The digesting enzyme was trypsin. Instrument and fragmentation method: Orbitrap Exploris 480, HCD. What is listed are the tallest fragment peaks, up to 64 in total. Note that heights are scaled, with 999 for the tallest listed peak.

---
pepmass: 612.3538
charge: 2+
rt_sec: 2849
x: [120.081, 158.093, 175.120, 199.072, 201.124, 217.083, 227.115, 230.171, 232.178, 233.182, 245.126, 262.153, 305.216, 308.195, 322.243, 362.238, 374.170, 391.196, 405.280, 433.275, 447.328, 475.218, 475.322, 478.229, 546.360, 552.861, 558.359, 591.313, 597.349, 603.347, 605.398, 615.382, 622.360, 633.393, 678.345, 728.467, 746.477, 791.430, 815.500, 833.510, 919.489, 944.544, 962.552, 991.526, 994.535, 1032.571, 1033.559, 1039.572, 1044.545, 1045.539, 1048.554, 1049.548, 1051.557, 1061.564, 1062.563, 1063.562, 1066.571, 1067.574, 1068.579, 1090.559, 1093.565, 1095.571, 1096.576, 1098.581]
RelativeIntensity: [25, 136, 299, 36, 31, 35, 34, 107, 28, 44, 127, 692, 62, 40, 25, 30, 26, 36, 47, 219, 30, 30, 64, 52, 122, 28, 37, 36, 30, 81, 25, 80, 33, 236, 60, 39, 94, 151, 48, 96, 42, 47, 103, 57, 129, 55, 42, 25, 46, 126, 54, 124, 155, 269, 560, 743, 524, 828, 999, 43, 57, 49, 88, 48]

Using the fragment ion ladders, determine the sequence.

Precursor (2+) at m/z 612.3538: neutral mass 1222.693 Da.

y ions in order from the C-terminus, measured from water plus a proton (19.018):
y1 175.120: +156.102 = R
y2 262.153: +87.033 = S
y3 391.196: +129.043 = E
y4 478.229: +87.033 = S
y5 591.313: +113.084 = L/I
y6 678.345: +87.032 = S
y7 791.430: +113.085 = L/I
Interval from the last y ion to the full peptide (MH+): 432.27 = Q with the terminal +304.21

b series, N-terminal residue first, counted from a proton (1.007):
b1 433.275: +432.268 = Q with the terminal +304.21
b2 546.360: +113.085 = L/I
b3 633.393: +87.033 = S
b4 746.477: +113.084 = L/I
b5 833.510: +87.033 = S
b6 962.552: +129.042 = E
Difference between MH+ less water and the last b ion: 243.14 = a gap that may be R + S (this step gives no order)

The peptide assignment is [TMTpro]-QLSLSESR, for which the calculated mass is 1222.684 Da. The ladders do not distinguish L from I.

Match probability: 0.99
Fragment ions: y1-NH3 at 158.09 | y1 at 175.12 | y2-NH3 at 245.13 | y2 at 262.15 | cleaved tag at 305.22 | y3-NH3 at 374.17 | y3 at 391.20 | a1 at 405.28 | b1 at 433.28 | y4 at 478.23 | b2 at 546.36 | y5 at 591.31 | precursor-H2O++ at 603.35 | a3 at 605.40 | b3-H2O at 615.38 | b3 at 633.39 | y6 at 678.35 | b4-H2O at 728.47 | b4 at 746.48 | y7 at 791.43 | b5-H2O at 815.50 | b5 at 833.51 | b6-H2O at 944.54 | b6 at 962.55